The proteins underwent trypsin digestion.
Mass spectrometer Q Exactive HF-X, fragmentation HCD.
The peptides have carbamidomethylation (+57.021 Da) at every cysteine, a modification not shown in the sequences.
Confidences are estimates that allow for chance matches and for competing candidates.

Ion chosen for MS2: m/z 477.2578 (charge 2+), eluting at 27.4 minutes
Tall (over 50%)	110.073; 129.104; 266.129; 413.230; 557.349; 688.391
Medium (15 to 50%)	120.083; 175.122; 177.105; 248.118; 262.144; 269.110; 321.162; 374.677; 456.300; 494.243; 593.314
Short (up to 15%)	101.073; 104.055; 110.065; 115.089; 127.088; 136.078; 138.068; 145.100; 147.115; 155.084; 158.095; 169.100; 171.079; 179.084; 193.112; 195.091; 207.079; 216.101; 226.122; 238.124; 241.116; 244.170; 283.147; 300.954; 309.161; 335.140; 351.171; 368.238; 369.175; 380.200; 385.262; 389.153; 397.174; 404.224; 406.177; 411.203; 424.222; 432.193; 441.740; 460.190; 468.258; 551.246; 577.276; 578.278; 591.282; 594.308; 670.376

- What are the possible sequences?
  {"AGHMTAPLR": 0.90}

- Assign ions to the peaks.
  a2 (101.073) | immonium M (104.055) | immonium H (110.073) | y1-NH3 (158.095) | int. AP (169.100) | y1 (175.122) | int. GH (195.091) | int. HM-CO (241.116) | b3-H2O (248.118) | b3 (266.129) | int. HM (269.110) | y3-NH3 (368.238) | a4 (369.175) | y3 (385.262) | b4 (397.174) | y7-H2O++ (404.224) | y7++ (413.230) | y8++ (441.740) | y4 (456.300) | parent-H2O++ (468.258) | b6-H2O (551.246) | y5 (557.349) | y6-H2O (670.376) | y6 (688.391)

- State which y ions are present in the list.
  y1, y3, y4, y5, y6, y7 and y8.

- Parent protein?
  Holliday junction branch migration complex subunit RuvB (ruvB, A0A1D2KC19, Brochothrix thermosphacta), residues 162 to 170.

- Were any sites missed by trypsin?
  No, none.

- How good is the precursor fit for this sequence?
  That is an error of +10.2 ppm, since the calculated m/z is 477.2529.